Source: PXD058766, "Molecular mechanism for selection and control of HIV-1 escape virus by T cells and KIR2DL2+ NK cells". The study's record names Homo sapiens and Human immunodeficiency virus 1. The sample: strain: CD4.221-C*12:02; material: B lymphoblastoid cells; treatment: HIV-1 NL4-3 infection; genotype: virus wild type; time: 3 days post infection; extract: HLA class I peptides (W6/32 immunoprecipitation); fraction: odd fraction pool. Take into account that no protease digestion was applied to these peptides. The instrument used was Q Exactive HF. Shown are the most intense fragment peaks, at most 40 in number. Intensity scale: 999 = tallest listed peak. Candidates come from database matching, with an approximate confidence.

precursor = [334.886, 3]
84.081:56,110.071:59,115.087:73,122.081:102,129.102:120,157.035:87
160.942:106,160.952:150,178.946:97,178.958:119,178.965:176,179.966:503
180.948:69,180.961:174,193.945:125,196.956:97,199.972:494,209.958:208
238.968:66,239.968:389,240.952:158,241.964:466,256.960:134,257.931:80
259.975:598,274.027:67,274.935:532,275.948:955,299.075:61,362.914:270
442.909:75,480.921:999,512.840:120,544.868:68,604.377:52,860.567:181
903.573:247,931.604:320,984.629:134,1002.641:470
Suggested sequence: AAKKKTRTV
Confidence: probable, 90%
Close rivals: none in contention
Chemical formula: C43H83N15O12
Calculated monoisotopic mass: 1001.6346 Da
Bond coverage: 3 of 8
Species: Homo sapiens
Measured neutral mass: 1001.636 Da
Fragment ions: 604.377 = y(5) | 860.567 = y(7) +KK | 931.604 = y(8) +A | 115.087 = a(2) | 1002.641 = p | 84.081 = imm(K-NH3)